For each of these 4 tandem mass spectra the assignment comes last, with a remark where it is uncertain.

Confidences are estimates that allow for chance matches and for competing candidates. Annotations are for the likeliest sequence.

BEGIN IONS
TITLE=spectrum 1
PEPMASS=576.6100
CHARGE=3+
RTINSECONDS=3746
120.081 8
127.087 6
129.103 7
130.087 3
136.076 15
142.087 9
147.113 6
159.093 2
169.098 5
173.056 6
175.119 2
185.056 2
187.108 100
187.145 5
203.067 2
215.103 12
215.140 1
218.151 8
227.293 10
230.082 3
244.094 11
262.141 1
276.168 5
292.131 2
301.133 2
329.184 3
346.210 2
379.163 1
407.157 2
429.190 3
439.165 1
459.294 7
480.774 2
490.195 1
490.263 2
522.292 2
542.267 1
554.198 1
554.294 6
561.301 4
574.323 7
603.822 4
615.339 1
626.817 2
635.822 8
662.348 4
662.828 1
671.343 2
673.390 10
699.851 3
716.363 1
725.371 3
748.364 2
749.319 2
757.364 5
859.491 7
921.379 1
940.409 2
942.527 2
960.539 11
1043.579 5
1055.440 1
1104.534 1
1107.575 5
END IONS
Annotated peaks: 129.103 y1-18, 130.087 y1-17, 136.076 Y immonium, 147.113 y1, 173.056 DG internal, 187.108 a2, 215.103 b2, 218.151 y2, 244.094 DGA internal, 292.131 GAY internal, 329.184 y3-17, 346.210 y3, 407.157 DGAY internal, 439.165 GAYM(ox) internal, 459.294 y4, 480.774 y8^2+, 522.292 y9-64^2+, 554.294 y9^2+, 574.323 y5, 603.822 y10-64^2+, 626.817 y10-18^2+, 635.822 y10^2+, 662.828 y11-17^2+, 671.343 y11^2+, 673.390 y6, 699.851 y12^2+, 725.371 y13-64^2+, 748.364 y13-18^2+, 757.364 y13^2+, 859.491 y7, 942.527 y8-18, 960.539 y8, 1043.579 y9-64, 1055.440 b9, 1107.575 y9
Match: DVDGAYM(ox)TK(cm)VDLQAK - 75%

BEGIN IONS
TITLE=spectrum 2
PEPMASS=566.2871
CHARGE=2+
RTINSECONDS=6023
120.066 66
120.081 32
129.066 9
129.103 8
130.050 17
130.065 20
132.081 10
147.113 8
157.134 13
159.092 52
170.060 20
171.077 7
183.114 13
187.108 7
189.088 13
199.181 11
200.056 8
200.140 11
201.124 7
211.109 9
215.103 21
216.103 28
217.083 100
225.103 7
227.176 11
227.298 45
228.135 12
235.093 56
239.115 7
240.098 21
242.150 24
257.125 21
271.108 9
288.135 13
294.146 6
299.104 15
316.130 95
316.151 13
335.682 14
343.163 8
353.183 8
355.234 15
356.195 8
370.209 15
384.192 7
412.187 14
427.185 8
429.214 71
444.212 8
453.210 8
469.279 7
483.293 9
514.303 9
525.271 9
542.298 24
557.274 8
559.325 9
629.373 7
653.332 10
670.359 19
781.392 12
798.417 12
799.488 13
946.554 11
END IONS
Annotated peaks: 120.066 y1, 159.092 W immonium, 187.108 VD-28 internal, 199.181 LL-28 internal, 200.140 QV-28 internal, 215.103 VD internal, 217.083 y2-18, 227.176 LL internal, 228.135 QV internal, 235.093 y2, 242.150 LQ internal, 257.125 QQ internal, 288.135 a2, 316.130 b2, 316.151 y3-18, 343.163 QVD internal, 355.234 LLQ internal, 356.195 QQV internal, 370.209 LQQ internal, 429.214 b3, 444.212 y4-18, 469.279 LQQV internal, 483.293 LLQQ internal, 514.303 a4, 542.298 b4, 653.332 b5-17, 670.359 b5, 781.392 b6-17, 798.417 b6
Match: WELLQQVDT - 99%
Mass error: -1.0 ppm
Explained intensity: 63%
From protein: Keratin, type II cytoskeletal 1 (KRT1, P04264)
Position in protein: 212-220

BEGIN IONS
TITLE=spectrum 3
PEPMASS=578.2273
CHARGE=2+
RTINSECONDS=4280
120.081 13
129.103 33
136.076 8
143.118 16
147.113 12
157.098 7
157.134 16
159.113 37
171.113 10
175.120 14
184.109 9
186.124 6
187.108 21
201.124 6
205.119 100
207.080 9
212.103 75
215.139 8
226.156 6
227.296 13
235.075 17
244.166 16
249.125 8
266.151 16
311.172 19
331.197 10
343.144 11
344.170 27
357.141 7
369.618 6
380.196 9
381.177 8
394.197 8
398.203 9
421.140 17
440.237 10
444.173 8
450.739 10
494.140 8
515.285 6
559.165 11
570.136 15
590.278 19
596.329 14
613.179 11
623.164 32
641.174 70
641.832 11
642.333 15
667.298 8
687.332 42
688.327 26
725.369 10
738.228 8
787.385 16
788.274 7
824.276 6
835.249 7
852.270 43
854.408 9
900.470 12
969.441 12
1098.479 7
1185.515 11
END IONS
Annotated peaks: 187.108 y2-18, 205.119 y2, 207.080 a2, 235.075 b2, 311.172 PNV internal, 357.141 b4-64, 398.203 PNVS internal, 421.140 b4, 515.285 y5, 570.136 b5, 613.179 a6, 623.164 b6-18, 641.174 b6, 738.228 b7, 788.274 b8-64, 824.276 a8, 835.249 b8-17, 852.270 b8
Match: M(ox)SGEC(mmts)APNVSV - 99%
Mass error: -0.5 ppm
Explained intensity: 38%
From protein: Keratin, type II cytoskeletal 1 (KRT1, P04264)
Position in protein: 493-503

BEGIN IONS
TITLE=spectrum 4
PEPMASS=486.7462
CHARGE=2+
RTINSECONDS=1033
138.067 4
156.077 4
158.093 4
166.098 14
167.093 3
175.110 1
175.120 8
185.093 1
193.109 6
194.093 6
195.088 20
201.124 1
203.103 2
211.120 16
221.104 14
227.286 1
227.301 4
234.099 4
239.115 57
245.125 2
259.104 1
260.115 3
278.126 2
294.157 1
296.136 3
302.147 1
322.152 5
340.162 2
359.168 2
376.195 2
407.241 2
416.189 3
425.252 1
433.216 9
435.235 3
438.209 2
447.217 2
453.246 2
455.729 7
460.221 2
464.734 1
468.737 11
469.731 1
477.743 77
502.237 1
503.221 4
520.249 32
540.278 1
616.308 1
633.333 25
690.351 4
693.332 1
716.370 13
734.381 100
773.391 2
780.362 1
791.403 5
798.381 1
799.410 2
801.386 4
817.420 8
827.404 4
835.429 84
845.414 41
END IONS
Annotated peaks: 158.093 y1-17, 175.110 TT-28 internal, 175.120 y1, 185.093 TT-18 internal, 201.124 IS internal, 203.103 TT internal, 211.120 a2, 221.104 b2-18, 239.115 b2, 245.125 y2-17, 259.104 SGGG internal, 302.147 y3-17, 322.152 b3-18, 340.162 b3, 359.168 y4-17, 376.195 y4, 416.189 y5-17, 425.252 a4, 433.216 y5, 435.235 b4-18, 453.246 b4, 477.743 parent-18^2+, 502.237 y6-18, 503.221 y6-17, 520.249 y6, 540.278 b5, 616.308 y7-17, 633.333 y7, 693.332 b8-18, 716.370 y8-18, 734.381 y8, 780.362 b9-18, 798.381 b9, 817.420 y9-18, 835.429 y9
Match: HTTISGGGSR - 99%
Mass error: -0.6 ppm
Explained intensity: 75%
From protein: Keratin, type II cytoskeletal 1 (KRT1, P04264)
Position in protein: 509-518

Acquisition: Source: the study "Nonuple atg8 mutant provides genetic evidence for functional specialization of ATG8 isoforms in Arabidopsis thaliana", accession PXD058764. The sample originates from Arabidopsis thaliana. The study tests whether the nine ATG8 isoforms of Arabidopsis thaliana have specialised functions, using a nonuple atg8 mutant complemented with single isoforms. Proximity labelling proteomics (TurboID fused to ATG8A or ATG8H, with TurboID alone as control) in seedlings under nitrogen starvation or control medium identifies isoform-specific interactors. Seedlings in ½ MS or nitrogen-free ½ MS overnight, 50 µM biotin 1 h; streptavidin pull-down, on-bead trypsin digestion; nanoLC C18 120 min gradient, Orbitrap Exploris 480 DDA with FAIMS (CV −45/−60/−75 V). Sample details: strain: Col-0; material: seedlings, 7-day-old; extract: streptavidin pull-down of biotinylated proteins, on-bead trypsin digest. Cleavage enzyme: trypsin. Which instrument and fragmentation? Orbitrap Exploris 480 and HCD.